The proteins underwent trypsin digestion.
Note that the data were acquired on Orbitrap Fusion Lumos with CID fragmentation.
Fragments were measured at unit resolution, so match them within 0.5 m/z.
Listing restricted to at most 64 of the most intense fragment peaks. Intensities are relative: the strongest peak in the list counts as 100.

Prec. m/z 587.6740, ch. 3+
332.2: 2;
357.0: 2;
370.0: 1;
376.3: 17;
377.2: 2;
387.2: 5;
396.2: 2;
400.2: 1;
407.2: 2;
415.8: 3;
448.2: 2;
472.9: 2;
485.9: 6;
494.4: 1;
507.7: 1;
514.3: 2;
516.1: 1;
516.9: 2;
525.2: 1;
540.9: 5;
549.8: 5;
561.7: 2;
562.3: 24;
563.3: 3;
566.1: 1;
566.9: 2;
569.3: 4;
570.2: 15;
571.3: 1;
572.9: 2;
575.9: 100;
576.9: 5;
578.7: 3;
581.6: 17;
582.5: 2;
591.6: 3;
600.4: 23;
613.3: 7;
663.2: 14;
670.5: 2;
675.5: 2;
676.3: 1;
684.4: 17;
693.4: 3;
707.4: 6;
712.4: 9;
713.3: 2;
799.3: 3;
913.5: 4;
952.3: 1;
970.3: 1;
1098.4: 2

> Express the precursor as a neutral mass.
That works out to 1760.000 Da: (m/z − 1.00728) × 3.

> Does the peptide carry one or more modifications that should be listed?
Yes: a TMT 6/10/11-plex tag on the N-terminus and a TMT 6/10/11-plex tag on K12.

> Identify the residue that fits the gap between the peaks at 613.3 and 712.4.
The match is valine (V): gap 99.1, residue mass 99.1.

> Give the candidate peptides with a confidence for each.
{"(+229.16)-NGLVVSNGQTWK(+229.16)": "almost certain"}

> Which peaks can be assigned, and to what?
376.3: y1; 377.2: y1 iso1; 485.9: b8++; 540.9: b9-H2O++; 549.8: b9++; 562.3: y2; 563.3: y2 iso1; 581.6: precursor-H2O+++; 600.4: b10++; 613.3: b4; 663.2: y3; 684.4: b11-H2O++ or a5; 693.4: b11++; 712.4: b5; 713.3: b5 iso1; 799.3: b6; 913.5: b7